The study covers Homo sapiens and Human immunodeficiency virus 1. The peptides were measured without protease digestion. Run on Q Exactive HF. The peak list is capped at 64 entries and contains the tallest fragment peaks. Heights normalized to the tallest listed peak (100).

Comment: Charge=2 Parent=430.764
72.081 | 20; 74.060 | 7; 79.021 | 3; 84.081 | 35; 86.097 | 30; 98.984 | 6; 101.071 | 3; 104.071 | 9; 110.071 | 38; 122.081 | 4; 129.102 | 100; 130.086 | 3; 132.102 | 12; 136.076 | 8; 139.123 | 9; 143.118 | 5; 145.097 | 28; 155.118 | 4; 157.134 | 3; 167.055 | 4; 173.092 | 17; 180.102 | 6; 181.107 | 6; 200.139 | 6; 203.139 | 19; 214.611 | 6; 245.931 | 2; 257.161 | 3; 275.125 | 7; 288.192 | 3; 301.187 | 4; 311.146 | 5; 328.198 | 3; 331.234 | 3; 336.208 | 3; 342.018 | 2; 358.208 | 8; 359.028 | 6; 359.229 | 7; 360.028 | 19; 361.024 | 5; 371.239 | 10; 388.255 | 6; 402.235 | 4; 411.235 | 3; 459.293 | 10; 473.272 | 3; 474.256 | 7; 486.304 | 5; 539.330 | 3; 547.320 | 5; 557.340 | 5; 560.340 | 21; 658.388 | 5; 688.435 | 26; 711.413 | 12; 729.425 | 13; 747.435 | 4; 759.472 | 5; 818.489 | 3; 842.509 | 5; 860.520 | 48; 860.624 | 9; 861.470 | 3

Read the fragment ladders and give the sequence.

At charge 2+, a precursor m/z of 430.764 gives a neutral mass of 859.513 Da.

y ladder, starting at 19.018 for water plus a proton, read from the C-terminus:
y1 132.102: +113.084 = L/I
y2 203.139: +71.037 = A
y3 331.234: +128.095 = K
y4 388.255: +57.021 = G
y5 459.293: +71.038 = A
y6 560.340: +101.047 = T
y7 688.435: +128.095 = K
y8 759.472: +71.037 = A
Taking the last y ion from MH+ leaves 101.05 = T

The b ladder begins at 1.007 (a proton) and is read from the N-terminus:
b2 173.092: +172.085 = a gap that could be A + T
b3 301.187: +128.095 = K
b4 402.235: +101.048 = T
b5 473.272: +71.037 = A
b7 658.388: +185.116 = a gap that could be G + K
b8 729.425: +71.037 = A
From the end of the b ladder to the whole peptide (MH+, less water): 113.09 = L/I

Match: TAKTAGKAL, calculated mass 859.513 Da. These steps cannot tell L from I.

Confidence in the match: 0.99
Assigned peaks:
m/z 132.102: y1
m/z 203.139: y2
m/z 331.234: y3
m/z 388.255: y4
m/z 459.293: y5
m/z 560.340: y6
m/z 688.435: y7
m/z 759.472: y8
m/z 173.092: b2
m/z 301.187: b3
m/z 402.235: b4
m/z 473.272: b5
m/z 658.388: b7
m/z 729.425: b8
m/z 336.208: y7-NH3²⁺
m/z 711.413: b8-H2O
m/z 74.060: a1
m/z 145.097: a2
m/z 860.520: precursor
m/z 257.161: int(AGK)
m/z 328.198: int(AGKA)
m/z 358.208: int(KTAG)
m/z 84.081: K-NH3 immonium
m/z 86.097: L/I immonium